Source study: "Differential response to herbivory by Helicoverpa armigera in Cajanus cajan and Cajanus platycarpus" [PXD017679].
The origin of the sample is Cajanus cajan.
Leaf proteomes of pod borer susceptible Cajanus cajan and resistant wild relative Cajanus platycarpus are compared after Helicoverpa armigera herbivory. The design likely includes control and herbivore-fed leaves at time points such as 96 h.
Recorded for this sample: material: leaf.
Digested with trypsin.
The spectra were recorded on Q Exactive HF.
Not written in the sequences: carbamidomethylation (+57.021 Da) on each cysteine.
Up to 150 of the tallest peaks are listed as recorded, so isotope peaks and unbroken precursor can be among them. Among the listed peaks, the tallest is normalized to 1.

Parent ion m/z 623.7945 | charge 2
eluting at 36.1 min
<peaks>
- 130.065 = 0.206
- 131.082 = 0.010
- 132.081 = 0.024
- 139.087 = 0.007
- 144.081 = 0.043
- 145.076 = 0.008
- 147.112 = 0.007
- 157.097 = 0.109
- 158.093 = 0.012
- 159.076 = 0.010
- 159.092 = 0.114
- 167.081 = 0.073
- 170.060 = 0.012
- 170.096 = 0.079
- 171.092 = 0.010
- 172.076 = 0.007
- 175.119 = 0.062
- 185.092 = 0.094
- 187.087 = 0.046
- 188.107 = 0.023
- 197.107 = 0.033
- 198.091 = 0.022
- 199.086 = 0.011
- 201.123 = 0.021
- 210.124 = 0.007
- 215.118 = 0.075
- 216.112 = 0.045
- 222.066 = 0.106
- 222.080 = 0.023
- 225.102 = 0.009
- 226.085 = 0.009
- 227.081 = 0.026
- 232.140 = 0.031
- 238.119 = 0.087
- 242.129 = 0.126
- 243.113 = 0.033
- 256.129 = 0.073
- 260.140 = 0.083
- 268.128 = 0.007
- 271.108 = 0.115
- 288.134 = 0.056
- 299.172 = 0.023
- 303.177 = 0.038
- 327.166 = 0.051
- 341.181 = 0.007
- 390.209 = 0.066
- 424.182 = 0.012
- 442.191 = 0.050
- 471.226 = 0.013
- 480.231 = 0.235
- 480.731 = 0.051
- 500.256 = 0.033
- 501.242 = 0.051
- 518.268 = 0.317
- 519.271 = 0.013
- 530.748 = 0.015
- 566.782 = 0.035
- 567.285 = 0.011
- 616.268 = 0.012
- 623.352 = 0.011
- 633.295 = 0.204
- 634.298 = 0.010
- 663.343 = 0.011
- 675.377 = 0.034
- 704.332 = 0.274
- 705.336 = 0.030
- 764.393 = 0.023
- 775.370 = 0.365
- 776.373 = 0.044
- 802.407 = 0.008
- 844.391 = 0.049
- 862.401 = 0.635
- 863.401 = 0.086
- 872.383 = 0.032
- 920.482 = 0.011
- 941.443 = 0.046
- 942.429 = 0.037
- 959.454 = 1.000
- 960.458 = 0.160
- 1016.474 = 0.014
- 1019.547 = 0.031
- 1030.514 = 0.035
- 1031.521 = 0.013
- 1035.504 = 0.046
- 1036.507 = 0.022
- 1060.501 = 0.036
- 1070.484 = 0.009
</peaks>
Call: WTPSAADQSAGR
Certainty: confident
Modified residues: none
Elemental formula: C52H79N17O19
Calculated mass: 1245.5738 Da
Precursor mass error: +0.5 ppm
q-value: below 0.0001
Source protein: chitinase (KK1_034048, A0A151RPK6)
Position in protein: 240-251
Species: Cajanus cajan
Precursor neutral mass: 1245.574 Da
Stretches of unproven order: none
Identified fragments: 175.119 [y1], 232.140 [y2], 303.177 [y3], 390.209 [y4], 518.268 [y5], 633.295 [y6], 704.332 [y7], 775.370 [y8], 862.401 [y9], 959.454 [y10], 480.231 [y10++], 1060.501 [y11], 288.134 [b2], 158.093 [y1-NH3], 500.256 [y5-H2O], 501.242 [y5-NH3], 616.268 [y6-NH3], 844.391 [y9-H2O], 941.443 [y10-H2O], 942.429 [y10-NH3], 471.226 [y10-H2O++], 260.140 [a2], 131.082 [internal SA-CO], 157.097 [internal PS-CO], 159.076 [internal SA], 167.081 [internal PS-H2O], 185.092 [internal PS], 238.119 [internal PSA-H2O], 256.129 [internal PSA], 327.166 [internal PSAA], 442.191 [internal PSAAD], 159.092 [imm. W], 480.731 [y10++ isotope], 519.271 [y5 isotope], 634.298 [y6 isotope], 705.336 [y7 isotope], 776.373 [y8 isotope], 863.401 [y9 isotope], 960.458 [y10 isotope]